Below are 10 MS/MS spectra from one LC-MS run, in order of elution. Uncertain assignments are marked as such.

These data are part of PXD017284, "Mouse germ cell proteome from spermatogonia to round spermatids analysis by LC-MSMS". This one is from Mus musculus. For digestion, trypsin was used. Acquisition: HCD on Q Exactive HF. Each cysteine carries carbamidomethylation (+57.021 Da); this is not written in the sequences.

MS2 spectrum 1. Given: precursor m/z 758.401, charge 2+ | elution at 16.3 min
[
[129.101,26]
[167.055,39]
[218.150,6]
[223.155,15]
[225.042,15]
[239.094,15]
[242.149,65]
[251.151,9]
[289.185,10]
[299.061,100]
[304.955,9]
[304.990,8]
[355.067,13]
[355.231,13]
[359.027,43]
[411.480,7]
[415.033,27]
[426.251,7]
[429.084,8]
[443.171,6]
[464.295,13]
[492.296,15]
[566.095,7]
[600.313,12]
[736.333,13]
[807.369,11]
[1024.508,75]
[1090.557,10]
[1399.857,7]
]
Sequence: LQLHPQQSSAHAAK
Confidence in the match: 0.90
Matched peaks: 1024.508: y10, 242.149: b2, 129.101: y1-H2O, 492.296: b4, 464.295: a4, 355.231: b3, 1090.557: b10, 289.185: y3, 426.251: y4, 218.150: y2

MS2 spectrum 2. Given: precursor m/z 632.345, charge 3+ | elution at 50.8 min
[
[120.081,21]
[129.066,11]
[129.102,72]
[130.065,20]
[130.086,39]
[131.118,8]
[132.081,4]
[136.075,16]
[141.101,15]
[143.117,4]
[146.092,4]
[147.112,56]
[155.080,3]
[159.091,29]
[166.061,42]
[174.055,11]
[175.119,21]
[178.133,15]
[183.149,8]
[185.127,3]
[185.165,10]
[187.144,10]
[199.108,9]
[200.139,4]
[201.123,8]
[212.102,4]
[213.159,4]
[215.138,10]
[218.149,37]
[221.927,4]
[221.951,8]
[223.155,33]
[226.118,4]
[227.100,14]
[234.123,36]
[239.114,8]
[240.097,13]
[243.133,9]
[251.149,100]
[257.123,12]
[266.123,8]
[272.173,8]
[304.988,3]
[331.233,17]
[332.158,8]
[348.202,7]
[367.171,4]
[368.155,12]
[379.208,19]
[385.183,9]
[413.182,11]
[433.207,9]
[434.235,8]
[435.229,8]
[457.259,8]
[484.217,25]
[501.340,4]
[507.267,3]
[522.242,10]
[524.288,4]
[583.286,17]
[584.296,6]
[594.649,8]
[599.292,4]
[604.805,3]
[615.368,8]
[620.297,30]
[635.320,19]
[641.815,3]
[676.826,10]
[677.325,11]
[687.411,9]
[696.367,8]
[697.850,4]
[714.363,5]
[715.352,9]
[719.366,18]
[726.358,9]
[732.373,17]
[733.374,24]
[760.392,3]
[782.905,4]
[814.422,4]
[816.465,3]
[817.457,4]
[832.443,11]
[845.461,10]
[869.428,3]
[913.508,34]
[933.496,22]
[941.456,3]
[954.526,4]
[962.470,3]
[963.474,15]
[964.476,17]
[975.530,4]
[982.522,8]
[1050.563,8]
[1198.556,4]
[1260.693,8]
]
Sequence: no reliable match

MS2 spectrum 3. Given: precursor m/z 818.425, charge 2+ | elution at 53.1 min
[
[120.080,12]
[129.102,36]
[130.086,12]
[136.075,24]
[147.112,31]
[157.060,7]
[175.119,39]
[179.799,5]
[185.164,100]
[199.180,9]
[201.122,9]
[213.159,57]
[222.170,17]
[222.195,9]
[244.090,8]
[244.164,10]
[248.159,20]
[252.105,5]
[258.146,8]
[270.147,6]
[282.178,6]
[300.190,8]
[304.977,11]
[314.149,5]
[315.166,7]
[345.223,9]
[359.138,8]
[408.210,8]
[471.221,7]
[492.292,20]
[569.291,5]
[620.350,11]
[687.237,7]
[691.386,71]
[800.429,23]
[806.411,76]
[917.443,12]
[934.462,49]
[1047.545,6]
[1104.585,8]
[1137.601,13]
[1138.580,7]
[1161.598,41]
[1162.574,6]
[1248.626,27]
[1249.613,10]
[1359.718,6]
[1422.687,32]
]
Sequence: no confident match

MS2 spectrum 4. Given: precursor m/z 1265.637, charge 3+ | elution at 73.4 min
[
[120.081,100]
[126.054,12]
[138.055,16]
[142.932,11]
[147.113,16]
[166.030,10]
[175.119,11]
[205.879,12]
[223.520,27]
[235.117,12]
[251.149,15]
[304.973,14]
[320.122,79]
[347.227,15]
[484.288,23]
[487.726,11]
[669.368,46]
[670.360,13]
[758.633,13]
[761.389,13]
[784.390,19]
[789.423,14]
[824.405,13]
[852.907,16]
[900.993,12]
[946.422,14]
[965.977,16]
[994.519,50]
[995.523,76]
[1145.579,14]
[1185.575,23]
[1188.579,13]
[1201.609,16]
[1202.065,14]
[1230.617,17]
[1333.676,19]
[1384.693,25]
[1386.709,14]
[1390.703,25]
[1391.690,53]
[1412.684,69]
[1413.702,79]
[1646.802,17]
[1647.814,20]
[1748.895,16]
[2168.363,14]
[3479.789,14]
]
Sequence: unidentified

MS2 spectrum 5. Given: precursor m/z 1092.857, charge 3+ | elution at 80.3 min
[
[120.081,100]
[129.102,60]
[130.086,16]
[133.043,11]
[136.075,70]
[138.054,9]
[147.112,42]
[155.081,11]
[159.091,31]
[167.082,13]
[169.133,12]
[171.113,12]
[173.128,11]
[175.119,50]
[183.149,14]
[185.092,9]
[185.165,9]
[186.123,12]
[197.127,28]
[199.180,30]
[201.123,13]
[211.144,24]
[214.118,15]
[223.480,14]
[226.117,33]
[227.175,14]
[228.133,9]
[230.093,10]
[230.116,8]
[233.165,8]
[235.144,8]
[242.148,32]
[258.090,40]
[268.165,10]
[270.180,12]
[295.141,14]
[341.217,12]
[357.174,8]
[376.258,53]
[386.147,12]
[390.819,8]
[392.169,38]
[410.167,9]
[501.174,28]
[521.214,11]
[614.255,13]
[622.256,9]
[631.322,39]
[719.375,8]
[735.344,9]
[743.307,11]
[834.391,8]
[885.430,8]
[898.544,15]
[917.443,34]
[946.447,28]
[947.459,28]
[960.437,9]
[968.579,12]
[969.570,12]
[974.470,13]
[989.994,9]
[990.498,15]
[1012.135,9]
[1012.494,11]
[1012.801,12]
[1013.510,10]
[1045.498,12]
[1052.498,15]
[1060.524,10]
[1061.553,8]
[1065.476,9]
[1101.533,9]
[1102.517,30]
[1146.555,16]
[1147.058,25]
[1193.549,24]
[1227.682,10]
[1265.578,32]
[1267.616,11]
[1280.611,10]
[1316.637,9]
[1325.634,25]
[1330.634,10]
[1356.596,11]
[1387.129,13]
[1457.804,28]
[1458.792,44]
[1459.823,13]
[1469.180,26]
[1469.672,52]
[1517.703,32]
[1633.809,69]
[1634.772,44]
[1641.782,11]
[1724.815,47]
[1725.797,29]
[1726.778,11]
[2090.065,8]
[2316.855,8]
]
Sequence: not identified

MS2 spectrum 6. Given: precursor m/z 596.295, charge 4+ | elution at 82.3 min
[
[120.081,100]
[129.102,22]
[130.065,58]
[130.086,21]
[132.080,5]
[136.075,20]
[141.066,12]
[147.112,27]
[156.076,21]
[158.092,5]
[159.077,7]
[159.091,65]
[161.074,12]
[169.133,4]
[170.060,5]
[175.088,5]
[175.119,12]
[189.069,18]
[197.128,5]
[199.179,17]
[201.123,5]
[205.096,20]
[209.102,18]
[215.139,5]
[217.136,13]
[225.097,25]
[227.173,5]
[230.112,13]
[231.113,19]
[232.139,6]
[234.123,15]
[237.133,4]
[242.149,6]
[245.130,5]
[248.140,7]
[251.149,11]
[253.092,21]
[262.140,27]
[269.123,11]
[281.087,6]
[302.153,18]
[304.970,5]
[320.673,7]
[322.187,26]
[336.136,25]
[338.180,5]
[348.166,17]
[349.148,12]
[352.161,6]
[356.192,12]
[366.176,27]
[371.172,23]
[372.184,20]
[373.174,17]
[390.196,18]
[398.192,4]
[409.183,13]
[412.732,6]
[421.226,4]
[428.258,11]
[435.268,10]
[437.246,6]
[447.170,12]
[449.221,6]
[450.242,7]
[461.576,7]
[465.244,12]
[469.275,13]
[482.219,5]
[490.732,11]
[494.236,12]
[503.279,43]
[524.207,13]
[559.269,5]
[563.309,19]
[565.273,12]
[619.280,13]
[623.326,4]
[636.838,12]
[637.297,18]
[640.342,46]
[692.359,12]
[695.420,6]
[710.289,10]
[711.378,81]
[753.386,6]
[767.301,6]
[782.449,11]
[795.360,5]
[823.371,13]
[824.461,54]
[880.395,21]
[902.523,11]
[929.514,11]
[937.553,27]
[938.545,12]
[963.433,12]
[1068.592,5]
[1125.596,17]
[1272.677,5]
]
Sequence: unassigned

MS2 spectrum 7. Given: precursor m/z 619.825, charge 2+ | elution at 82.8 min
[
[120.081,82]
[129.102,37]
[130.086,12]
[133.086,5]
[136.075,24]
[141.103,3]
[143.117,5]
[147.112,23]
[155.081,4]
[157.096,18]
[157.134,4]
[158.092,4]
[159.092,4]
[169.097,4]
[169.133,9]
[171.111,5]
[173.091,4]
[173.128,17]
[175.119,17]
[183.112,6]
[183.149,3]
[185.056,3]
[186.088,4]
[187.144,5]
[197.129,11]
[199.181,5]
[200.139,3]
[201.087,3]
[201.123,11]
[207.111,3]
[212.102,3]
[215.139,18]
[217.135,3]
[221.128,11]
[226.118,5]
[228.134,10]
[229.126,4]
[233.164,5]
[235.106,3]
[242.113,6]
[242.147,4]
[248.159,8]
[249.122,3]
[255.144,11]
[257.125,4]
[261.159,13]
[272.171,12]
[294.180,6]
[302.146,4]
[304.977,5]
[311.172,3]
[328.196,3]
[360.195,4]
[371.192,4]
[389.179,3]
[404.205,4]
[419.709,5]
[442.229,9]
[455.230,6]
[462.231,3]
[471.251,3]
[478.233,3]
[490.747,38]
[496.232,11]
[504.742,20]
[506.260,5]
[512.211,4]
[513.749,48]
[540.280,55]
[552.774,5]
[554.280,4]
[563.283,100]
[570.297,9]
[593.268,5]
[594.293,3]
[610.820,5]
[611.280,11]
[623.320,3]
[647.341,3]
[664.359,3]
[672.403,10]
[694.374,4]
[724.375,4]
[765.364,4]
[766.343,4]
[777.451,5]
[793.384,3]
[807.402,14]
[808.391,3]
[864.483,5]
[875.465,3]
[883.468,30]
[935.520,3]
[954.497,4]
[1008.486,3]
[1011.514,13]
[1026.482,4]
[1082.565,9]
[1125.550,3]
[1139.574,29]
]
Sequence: VGAGPEGQSPALR
Confidence in the match: 0.45
Also possible: other (prob. 0.55)
Matched peaks: 129.102: a2, 1139.574: y12, 157.096: b2, 175.119: y1, 1011.514: y10, 228.134: b3, 1082.565: y11, 570.297: y12^2, 610.820: parent-H2O^2, 506.260: y10^2, 954.497: y9, 765.364: b9-H2O, 766.343: b9-NH3, 158.092: y1-NH3, 200.139: a3

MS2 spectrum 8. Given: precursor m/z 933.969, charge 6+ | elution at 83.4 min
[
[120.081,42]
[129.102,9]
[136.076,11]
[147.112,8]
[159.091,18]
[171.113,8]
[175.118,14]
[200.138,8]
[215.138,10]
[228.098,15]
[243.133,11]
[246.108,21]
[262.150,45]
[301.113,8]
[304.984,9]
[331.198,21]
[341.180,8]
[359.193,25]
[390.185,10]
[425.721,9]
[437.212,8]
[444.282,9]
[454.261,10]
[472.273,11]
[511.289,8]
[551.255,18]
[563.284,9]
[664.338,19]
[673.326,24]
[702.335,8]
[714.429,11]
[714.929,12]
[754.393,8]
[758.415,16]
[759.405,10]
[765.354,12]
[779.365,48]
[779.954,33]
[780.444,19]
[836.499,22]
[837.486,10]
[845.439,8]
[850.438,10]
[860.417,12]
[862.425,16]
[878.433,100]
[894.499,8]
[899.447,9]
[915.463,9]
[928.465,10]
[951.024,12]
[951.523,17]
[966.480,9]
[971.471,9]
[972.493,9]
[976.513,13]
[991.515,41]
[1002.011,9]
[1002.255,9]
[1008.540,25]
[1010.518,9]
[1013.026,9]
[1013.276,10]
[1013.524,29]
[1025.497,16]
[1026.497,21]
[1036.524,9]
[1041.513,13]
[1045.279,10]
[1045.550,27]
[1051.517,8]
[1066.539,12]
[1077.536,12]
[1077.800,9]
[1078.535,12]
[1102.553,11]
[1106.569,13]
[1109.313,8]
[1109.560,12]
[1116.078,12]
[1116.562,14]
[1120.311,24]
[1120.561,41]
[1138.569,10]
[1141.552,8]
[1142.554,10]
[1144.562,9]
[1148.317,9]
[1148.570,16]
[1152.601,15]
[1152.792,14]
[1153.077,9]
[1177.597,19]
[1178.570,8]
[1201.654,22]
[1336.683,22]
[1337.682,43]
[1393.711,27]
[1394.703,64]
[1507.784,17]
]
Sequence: no confident match

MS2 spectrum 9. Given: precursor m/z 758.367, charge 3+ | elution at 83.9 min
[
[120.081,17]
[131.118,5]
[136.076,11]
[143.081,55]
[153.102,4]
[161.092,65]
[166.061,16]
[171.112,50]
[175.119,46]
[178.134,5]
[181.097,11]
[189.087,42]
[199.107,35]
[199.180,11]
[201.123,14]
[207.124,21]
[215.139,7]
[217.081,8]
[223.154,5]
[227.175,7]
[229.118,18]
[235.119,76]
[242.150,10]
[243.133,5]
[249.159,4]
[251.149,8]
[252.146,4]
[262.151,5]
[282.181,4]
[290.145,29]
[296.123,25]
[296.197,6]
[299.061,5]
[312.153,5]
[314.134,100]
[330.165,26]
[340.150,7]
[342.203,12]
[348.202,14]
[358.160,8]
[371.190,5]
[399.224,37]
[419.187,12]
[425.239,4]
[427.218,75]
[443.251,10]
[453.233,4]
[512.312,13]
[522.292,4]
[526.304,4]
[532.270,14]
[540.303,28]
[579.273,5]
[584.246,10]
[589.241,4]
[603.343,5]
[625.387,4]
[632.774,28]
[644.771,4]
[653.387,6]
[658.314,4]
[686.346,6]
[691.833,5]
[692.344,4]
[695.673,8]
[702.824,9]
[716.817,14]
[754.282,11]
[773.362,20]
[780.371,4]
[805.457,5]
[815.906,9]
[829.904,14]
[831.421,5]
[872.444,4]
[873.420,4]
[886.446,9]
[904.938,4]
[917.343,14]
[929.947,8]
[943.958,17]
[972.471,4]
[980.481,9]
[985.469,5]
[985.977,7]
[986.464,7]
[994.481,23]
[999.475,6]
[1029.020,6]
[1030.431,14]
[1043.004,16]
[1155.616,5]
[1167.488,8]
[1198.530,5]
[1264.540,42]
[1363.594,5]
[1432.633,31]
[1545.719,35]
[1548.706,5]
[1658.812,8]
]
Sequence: not identified

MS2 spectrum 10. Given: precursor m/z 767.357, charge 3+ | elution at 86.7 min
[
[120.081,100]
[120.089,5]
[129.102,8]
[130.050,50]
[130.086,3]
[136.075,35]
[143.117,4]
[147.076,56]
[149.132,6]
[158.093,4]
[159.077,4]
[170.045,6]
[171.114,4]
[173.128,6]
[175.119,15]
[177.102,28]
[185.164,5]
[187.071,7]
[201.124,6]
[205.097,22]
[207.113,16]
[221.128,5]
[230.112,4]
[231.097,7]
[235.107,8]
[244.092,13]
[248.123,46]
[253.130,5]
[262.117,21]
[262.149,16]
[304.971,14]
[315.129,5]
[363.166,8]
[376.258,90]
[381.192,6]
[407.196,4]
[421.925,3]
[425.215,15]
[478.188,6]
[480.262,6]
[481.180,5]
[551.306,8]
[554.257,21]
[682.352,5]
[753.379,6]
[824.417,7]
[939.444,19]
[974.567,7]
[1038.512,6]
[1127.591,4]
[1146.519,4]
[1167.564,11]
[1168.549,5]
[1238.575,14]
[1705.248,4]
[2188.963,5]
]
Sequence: unknown